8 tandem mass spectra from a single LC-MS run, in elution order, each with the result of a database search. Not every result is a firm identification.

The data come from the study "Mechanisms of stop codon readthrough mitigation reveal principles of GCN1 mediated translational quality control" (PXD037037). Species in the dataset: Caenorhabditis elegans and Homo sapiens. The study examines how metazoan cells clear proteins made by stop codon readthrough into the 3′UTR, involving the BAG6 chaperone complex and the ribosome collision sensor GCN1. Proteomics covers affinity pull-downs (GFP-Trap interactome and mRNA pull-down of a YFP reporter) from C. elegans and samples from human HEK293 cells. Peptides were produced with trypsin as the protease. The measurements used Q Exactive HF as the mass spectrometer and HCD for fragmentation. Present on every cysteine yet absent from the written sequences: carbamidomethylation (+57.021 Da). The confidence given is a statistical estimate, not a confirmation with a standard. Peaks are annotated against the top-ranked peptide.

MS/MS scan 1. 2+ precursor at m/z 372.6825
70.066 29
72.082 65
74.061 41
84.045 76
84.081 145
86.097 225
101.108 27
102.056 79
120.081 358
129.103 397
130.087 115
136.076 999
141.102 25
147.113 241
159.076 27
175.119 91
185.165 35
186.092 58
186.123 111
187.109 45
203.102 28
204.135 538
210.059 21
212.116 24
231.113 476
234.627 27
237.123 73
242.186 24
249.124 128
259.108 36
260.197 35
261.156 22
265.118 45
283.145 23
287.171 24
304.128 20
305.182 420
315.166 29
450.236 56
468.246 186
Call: no confident match

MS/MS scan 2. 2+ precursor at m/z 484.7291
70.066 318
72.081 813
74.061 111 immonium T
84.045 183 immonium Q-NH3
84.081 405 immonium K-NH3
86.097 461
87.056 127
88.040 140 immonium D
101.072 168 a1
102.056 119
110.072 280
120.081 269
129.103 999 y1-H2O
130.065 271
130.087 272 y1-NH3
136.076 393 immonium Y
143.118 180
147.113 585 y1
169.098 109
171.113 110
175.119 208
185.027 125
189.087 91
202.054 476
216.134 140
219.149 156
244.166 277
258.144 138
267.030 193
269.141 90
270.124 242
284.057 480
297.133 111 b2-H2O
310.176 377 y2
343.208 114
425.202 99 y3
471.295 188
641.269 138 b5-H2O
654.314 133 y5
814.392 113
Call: QWTQDYK
Assignment confidence: good, 85%
Close rivals: none in contention
Elemental formula: C44H61N11O14

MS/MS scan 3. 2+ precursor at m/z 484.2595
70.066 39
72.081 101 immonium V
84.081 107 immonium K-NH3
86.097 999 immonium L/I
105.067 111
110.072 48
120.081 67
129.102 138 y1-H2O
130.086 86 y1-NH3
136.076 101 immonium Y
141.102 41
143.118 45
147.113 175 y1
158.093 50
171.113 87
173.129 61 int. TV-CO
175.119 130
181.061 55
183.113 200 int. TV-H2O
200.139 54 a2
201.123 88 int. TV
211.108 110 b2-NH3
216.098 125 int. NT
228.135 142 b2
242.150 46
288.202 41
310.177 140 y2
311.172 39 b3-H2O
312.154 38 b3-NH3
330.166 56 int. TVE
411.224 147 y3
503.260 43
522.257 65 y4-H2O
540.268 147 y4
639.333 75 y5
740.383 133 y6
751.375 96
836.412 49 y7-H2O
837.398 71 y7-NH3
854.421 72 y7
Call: LNTVETYK
Assignment confidence: firm, 99%
Close rivals: none in contention
Elemental formula: C43H70N10O15

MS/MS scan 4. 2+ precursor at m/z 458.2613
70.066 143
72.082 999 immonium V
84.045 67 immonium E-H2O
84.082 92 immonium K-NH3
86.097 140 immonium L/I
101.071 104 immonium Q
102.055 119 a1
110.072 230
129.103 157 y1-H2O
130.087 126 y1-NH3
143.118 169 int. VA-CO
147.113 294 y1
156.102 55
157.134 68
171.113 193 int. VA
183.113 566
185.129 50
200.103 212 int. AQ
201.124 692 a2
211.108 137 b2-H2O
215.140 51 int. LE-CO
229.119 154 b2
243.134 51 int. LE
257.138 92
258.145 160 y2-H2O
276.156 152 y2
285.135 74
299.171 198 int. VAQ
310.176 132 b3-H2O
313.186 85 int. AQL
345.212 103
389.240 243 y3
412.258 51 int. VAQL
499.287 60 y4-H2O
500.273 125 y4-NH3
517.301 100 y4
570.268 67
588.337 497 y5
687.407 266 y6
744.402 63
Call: EVVAQLEK
Assignment confidence: firm, 98%
Close rivals: none in contention
Elemental formula: C40H70N10O14

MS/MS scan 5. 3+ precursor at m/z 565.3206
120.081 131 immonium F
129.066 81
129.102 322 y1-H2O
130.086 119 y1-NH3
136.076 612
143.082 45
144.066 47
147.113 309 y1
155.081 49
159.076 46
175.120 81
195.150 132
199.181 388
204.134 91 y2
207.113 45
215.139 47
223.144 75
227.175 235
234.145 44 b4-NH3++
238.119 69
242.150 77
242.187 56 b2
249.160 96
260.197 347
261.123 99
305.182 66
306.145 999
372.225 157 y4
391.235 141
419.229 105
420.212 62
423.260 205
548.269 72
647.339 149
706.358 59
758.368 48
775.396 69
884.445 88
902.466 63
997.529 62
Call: KLELAQFHGQGIPAGK
Assignment confidence: fair, 75%
Close rivals: none in contention

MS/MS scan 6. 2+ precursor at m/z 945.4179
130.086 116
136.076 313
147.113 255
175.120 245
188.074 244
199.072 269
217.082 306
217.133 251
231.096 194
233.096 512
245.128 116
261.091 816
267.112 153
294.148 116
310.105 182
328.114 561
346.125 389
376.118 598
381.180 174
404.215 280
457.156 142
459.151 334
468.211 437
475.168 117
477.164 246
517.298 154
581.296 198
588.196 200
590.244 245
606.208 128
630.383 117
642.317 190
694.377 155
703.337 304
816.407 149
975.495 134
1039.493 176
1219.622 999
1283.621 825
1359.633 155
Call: unidentified

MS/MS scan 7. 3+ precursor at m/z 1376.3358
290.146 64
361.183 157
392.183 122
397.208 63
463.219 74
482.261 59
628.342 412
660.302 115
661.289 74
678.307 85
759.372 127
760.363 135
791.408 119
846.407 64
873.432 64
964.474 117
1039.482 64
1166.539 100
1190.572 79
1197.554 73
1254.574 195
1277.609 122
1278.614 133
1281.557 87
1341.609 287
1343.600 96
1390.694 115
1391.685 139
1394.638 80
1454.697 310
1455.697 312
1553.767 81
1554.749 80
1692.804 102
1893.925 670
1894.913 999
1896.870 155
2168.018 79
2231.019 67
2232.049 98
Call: no reliable match

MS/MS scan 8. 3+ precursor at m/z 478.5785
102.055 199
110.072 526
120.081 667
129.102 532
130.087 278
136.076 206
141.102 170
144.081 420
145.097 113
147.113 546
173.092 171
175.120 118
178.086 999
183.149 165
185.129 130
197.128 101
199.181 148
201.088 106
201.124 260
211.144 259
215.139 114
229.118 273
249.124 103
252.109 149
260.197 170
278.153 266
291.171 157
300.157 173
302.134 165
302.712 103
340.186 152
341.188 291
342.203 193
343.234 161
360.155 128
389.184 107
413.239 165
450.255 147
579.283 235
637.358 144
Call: none found